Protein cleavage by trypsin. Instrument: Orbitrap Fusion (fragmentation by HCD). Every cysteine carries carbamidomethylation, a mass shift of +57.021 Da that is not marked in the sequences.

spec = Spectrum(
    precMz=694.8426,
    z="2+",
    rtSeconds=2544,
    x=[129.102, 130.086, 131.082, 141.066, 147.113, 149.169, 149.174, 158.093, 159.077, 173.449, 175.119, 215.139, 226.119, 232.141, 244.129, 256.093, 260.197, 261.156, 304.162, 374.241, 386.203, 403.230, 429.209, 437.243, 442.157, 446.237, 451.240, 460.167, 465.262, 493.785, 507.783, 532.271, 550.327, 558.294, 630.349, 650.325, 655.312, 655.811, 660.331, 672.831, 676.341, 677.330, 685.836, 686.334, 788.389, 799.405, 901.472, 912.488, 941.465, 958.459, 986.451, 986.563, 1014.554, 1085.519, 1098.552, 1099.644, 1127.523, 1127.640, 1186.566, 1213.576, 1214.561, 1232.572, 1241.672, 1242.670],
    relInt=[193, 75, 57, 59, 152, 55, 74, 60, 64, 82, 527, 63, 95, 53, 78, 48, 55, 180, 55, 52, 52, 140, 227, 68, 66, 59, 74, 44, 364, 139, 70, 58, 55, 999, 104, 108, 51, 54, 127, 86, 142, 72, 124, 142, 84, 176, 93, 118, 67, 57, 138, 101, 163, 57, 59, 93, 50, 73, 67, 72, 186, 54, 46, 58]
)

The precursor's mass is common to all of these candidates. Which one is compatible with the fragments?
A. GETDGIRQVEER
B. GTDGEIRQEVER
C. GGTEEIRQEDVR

Answer: B

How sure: confident
Assignments: 131.08: a2, 141.07: b2-18, 158.09: y1-17, 159.08: b2, 175.12: y1, 256.09: b3-18, 304.16: y2, 386.20: y3-17, 403.23: y3, 429.21: b8^2, 442.16: b5-18, 460.17: b5, 465.26: y7^2, 532.27: y4, 558.29: y9^2, 660.33: y5, 685.84: p-18^2, 686.33: p-17^2, 799.41: y6-17, 912.49: y7-17, 958.46: a9, 986.45: b9, 1085.52: b10, 1098.55: y9-17, 1186.57: a11, 1213.58: y10-17, 1214.56: b11